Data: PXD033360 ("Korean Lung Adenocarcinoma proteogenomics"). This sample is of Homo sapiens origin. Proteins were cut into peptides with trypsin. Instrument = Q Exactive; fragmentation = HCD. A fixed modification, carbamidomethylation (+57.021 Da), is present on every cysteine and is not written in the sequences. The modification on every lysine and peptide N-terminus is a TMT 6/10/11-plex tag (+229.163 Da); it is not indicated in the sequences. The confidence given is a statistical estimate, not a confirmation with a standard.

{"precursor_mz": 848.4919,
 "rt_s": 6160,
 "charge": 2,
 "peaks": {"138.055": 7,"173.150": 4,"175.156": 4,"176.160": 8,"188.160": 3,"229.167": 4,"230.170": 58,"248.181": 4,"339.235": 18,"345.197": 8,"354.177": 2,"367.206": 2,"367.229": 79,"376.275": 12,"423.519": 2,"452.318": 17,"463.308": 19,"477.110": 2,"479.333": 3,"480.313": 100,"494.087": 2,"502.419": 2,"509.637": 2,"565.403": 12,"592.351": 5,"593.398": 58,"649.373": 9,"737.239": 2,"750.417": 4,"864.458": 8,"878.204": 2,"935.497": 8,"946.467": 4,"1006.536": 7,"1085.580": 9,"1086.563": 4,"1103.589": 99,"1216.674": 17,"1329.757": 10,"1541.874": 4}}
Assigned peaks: whole tag 230.170 | a1 339.235 | internal-PAAN 354.177 | b1 367.229 | y1 376.275 | a2 452.318 | y2 463.308 | b2 480.313 | a3 565.403 | y3 592.351 | b3 593.398 | y4 649.373 | y5 750.417 | y6 864.458 | y7 935.497 | y8 1006.536 | y9-18 1085.580 | y9-17 1086.563 | y9 1103.589 | y10 1216.674 | y11 1329.757
Sequence: HLIPAANTGESK
Conf.: high, 99%
Formula: C69[13C]8H128N18[15N]2O22; Calculated mass: 1694.9721 Da; Precursor mass error: -1.7 ppm; Cleavages seen: 11 of 11; Residues the ladder does not order: none